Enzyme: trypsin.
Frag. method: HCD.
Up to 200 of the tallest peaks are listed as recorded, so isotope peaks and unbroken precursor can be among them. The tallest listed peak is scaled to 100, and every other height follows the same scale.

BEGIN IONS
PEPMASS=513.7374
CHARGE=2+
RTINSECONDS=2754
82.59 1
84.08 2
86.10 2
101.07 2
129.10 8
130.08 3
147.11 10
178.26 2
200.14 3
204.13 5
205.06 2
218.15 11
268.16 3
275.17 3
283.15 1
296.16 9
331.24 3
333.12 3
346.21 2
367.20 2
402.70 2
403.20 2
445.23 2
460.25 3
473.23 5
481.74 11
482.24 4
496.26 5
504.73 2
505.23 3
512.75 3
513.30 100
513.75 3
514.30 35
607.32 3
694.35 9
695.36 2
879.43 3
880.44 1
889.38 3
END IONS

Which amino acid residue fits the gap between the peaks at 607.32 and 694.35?
The residue mass of serine (S) is 87.03, which matches the gap of 87.03.

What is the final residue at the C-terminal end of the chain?
Lysine [K].

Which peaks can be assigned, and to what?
{"147.11": "y1", "204.13": "y2", "275.17": "y3", "346.21": "y4", "460.25": "y5", "607.32": "y6", "694.35": "y7", "879.43": "y9", "205.06": "b2", "333.12": "b3", "129.10": "y1-18", "130.08": "y1-17", "402.70": "y8-18^2", "403.20": "y8-17^2", "504.73": "prec-18^2", "505.23": "prec-17^2", "84.08": "imm K-17", "101.07": "imm Q", "695.36": "y7+i", "880.44": "y9+i"}

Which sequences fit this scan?
M[Oxidation]GQSFNAAGK
ID confidence: firm
Lower-ranked matches: none in contention